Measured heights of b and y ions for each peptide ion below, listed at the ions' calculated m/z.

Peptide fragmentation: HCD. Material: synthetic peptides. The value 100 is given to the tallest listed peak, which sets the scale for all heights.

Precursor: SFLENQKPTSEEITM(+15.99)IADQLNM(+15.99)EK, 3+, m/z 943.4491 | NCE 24
[
    147.113 -- 14 <y1>
    235.108 -- 14 <b2>
    276.155 -- 7 <y2>
    348.192 -- 10 <b3>
    423.191 -- 17 <y3>
    477.234 -- 14 <b4>
    537.234 -- 47 <y4>
    539.266 -- 11 <y9 2+>
    612.784 -- 16 <y10 2+>
    650.318 -- 14 <y5>
    663.307 -- 24 <y11 2+>
    695.828 -- 22 <b12 2+>
    719.336 -- 11 <b6>
    719.849 -- 9 <y12 2+>
    752.370 -- 13 <b13 2+>
    778.376 -- 14 <y6>
    802.894 -- 11 <b14 2+>
    847.431 -- 16 <b7>
    876.411 -- 33 <b15 2+>
    893.403 -- 67 <y7>
    932.953 -- 20 <b16 2+>
    964.440 -- 100 <y8>
    968.472 -- 11 <b17 2+>
    991.458 -- 8 <y17 2+>
    1045.531 -- 10 <b9>
    1055.506 -- 15 <y18 2+>
    1077.525 -- 37 <y9>
    1090.015 -- 11 <b19 2+>
    1146.557 -- 14 <b20 2+>
    1224.560 -- 21 <y10>
    1261.606 -- 16 <b11>
    1297.620 -- 9 <y22 2+>
    1325.608 -- 29 <y11>
    1390.649 -- 18 <b12>
    1503.733 -- 23 <b13>
    1604.780 -- 8 <b14>
]

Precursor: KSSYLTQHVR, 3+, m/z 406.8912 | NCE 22
[
    175.119 -- 9 <y1>
    206.127 -- 9 <y3 2+>
    216.134 -- 2 <b2>
    270.156 -- 2 <y4 2+>
    274.187 -- 10 <y2>
    290.160 -- 1 <b5 2+>
    320.680 -- 10 <y5 2+>
    340.684 -- 3 <b6 2+>
    377.222 -- 7 <y6 2+>
    411.246 -- 35 <y3>
    458.754 -- 14 <y7 2+>
    466.230 -- 10 <b4>
    473.243 -- 4 <b8 2+>
    502.270 -- 25 <y8 2+>
    522.777 -- 2 <b9 2+>
    539.305 -- 26 <y4>
    545.786 -- 100 <y9 2+>
    579.314 -- 15 <b5>
    640.353 -- 27 <y5>
    680.361 -- 5 <b6>
    753.437 -- 8 <y6>
    808.420 -- 3 <b7>
    916.500 -- 4 <y7>
]

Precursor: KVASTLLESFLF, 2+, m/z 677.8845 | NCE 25
[
    166.086 -- 84 <y1>
    279.170 -- 72 <y2>
    299.208 -- 4 <b3>
    465.269 -- 10 <b9 2+>
    487.287 -- 4 <b5>
    513.271 -- 4 <y4>
    538.803 -- 25 <b10 2+>
    600.372 -- 5 <b6>
    642.313 -- 8 <y5>
    713.456 -- 14 <b7>
    755.397 -- 4 <y6>
    842.498 -- 14 <b8>
    929.530 -- 21 <b9>
    1076.599 -- 100 <b10>
]

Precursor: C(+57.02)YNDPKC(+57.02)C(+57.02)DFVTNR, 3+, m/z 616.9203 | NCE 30
[
    175.119 -- 9 <y1>
    289.162 -- 3 <y2>
    324.101 -- 11 <b2>
    390.210 -- 23 <y3>
    438.144 -- 6 <b3>
    489.278 -- 21 <y4>
    536.221 -- 2 <y8 2+>
    553.171 -- 11 <b4>
    600.268 -- 16 <y9 2+>
    607.207 -- 2 <b9 2+>
    636.346 -- 23 <y5>
    648.795 -- 100 <y10 2+>
    706.308 -- 4 <y11 2+>
    751.373 -- 12 <y6>
    763.330 -- 19 <y12 2+>
    844.861 -- 7 <y13 2+>
    911.404 -- 13 <y7>
    1071.435 -- 24 <y8>
    1199.530 -- 3 <y9>
]

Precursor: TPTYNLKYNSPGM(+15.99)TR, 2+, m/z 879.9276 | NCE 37
[
    175.119 -- 38 <y1>
    199.108 -- 88 <b2>
    276.167 -- 11 <y2>
    300.155 -- 30 <b3>
    463.219 -- 20 <b4>
    535.258 -- 8 <y9 2+>
    577.262 -- 93 <b5>
    577.276 -- 93 <y5>
    648.822 -- 6 <y11 2+>
    664.308 -- 27 <y6>
    690.346 -- 36 <b6>
    730.354 -- 6 <y12 2+>
    778.351 -- 65 <y7>
    780.877 -- 7 <y13 2+>
    818.441 -- 6 <b7>
    829.404 -- 9 <y14 2+>
    941.415 -- 100 <y8>
    1069.510 -- 55 <y9>
    1182.579 -- 26 <b10>
    1182.594 -- 26 <y10>
    1296.636 -- 17 <y11>
]

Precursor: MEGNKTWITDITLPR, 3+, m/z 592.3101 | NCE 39
[
    175.119 -- 34 <y1>
    261.090 -- 26 <b2>
    272.172 -- 53 <y2>
    318.112 -- 5 <b3>
    385.256 -- 25 <y3>
    432.155 -- 5 <b4>
    486.303 -- 99 <y4>
    560.250 -- 8 <b5>
    599.388 -- 100 <y5>
    608.340 -- 5 <y10 2+>
    661.297 -- 13 <b6>
    672.388 -- 5 <y11 2+>
    714.414 -- 57 <y6>
    729.409 -- 8 <y12 2+>
    815.462 -- 90 <y7>
    847.377 -- 15 <b7>
    928.546 -- 28 <y8>
    960.461 -- 3 <b8>
    1114.625 -- 29 <y9>
    1215.673 -- 20 <y10>
]

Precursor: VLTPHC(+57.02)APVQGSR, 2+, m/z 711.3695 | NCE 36
[
    175.119 -- 8 <y1>
    213.160 -- 29 <b2>
    314.207 -- 4 <b3>
    319.172 -- 4 <y3>
    322.180 -- 1 <y6 2+>
    447.231 -- 5 <y4>
    506.243 -- 67 <y9 2+>
    554.769 -- 30 <y10 2+>
    605.293 -- 2 <y11 2+>
    643.352 -- 43 <y6>
    714.389 -- 47 <y7>
    874.420 -- 100 <y8>
    1011.479 -- 24 <y9>
    1108.532 -- 44 <y10>
    1209.579 -- 6 <y11>
]

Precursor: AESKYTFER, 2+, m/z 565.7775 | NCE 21
[
    175.119 -- 5 <y1>
    201.087 -- 10 <b2>
    288.119 -- 4 <b3>
    416.214 -- 4 <b4>
    422.222 -- 6 <y6 2+>
    451.230 -- 4 <y3>
    465.738 -- 100 <y7 2+>
    530.259 -- 6 <y8 2+>
    552.278 -- 13 <y4>
    579.277 -- 4 <b5>
    715.341 -- 32 <y5>
    843.436 -- 3 <y6>
    930.468 -- 14 <y7>
    956.436 -- 5 <b8>
]

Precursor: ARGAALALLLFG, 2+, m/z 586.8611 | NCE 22
[
    223.108 -- 50 <y2>
    336.192 -- 13 <y3>
    362.727 -- 13 <b8 2+>
    419.269 -- 95 <b9 2+>
    449.276 -- 3 <y4>
    475.811 -- 100 <b10 2+>
    540.325 -- 2 <b6>
    549.345 -- 24 <b11 2+>
    611.362 -- 5 <b7>
    724.446 -- 27 <b8>
    837.531 -- 66 <b9>
    950.615 -- 81 <b10>
]

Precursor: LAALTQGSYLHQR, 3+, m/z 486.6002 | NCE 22
[
    175.119 -- 1 <y1>
    185.128 -- 32 <b2>
    220.622 -- 1 <y3 2+>
    256.166 -- 12 <b3>
    277.164 -- 1 <y4 2+>
    303.178 -- 2 <y2>
    358.696 -- 1 <y5 2+>
    369.250 -- 2 <b4>
    402.212 -- 1 <y6 2+>
    430.722 -- 4 <y7 2+>
    440.236 -- 3 <y3>
    470.297 -- 1 <b5>
    494.752 -- 6 <y8 2+>
    545.275 -- 38 <y9 2+>
    553.320 -- 2 <y4>
    578.311 -- 1 <b11 2+>
    598.356 -- 1 <b6>
    601.817 -- 22 <y10 2+>
    637.336 -- 100 <y11 2+>
    642.341 -- 1 <b12 2+>
    672.855 -- 35 <y12 2+>
    716.384 -- 1 <y5>
    742.409 -- 1 <b8>
    803.416 -- 1 <y6>
    860.437 -- 4 <y7>
    905.473 -- 1 <b9>
    988.496 -- 1 <y8>
    1089.544 -- 1 <y9>
]

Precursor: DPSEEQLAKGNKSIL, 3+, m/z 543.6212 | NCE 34
[
    132.102 -- 100 <y1>
    213.087 -- 73 <b2>
    245.186 -- 34 <y2>
    300.119 -- 26 <b3>
    380.240 -- 10 <y7 2+>
    415.758 -- 21 <y8 2+>
    429.162 -- 8 <b4>
    460.313 -- 9 <y4>
    472.300 -- 23 <y9 2+>
    536.330 -- 15 <y10 2+>
    558.204 -- 7 <b5>
    600.851 -- 40 <y11 2+>
    631.377 -- 33 <y6>
    665.372 -- 32 <y12 2+>
    686.263 -- 12 <b6>
    708.888 -- 96 <y13 2+>
    757.415 -- 10 <y14 2+>
    759.472 -- 32 <y7>
    830.509 -- 40 <y8>
    943.594 -- 16 <y9>
]

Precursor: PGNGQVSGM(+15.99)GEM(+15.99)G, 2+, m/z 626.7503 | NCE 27
[
    155.081 -- 4 <b2>
    223.075 -- 100 <y2>
    269.124 -- 9 <b3>
    326.146 -- 5 <b4>
    409.139 -- 19 <y4>
    454.204 -- 41 <b5>
    553.273 -- 64 <b6>
    556.174 -- 6 <y5>
    613.196 -- 21 <y6>
    640.305 -- 23 <b7>
    700.228 -- 38 <y7>
    799.296 -- 8 <y8>
    844.362 -- 19 <b9>
    1030.426 -- 48 <b11>
]